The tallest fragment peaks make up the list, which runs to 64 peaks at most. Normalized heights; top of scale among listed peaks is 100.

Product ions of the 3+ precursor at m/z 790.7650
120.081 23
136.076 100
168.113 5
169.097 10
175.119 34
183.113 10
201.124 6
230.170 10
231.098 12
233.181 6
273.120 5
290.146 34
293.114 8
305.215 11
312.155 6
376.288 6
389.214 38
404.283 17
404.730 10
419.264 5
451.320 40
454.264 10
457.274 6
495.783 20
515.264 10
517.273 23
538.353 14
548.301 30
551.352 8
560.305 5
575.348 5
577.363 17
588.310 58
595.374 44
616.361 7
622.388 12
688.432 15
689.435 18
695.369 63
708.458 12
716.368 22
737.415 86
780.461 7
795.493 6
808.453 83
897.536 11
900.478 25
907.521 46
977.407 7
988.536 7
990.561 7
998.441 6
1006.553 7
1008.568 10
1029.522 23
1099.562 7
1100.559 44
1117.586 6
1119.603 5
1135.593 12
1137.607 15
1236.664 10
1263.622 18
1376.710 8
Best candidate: [+304.2071]-GADFLVTEVE[-18.0106]NGGSLGSK[+304.2071]
Estimated confidence: uncertain, 55%
Competing matches: [+304.2071]-GADFLVT[-18.0106]EVENGGSLGSK[+304.2071] - outside chance, 15%; [+304.2071]-GADFLVTEVENGGS[-18.0106]LGSK[+304.2071] - outside chance, 10%; [+304.2071]-GADFLVTE[-18.0106]VENGGSLGSK[+304.2071] - outside chance, 5%; something else - outside chance, 15%
Same sequence; the site is what is uncertain.
Organism: Mus musculus
Annotation for the first candidate: 451.32 -> y1, 538.35 -> y2, 595.37 -> y3, 708.46 -> y4, 795.49 -> y5, 548.30 -> b3, 695.37 -> b4, 808.45 -> b5, 907.52 -> b6, 1008.57 -> b7, 1137.61 -> b8, 577.36 -> y3-H2O, 1006.55 -> y8-NH3, 1117.59 -> y9-NH3, 990.56 -> b7-H2O, 1119.60 -> b8-H2O, 780.46 -> a5, 120.08 -> imm(F), 305.22 -> whole tag

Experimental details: Organism(s): Mus musculus. Sample conditions: extract: streptavidin-enriched biotinylated proteins; fraction: fraction 5. Cleavage enzyme: trypsin. The fragments were produced by HCD.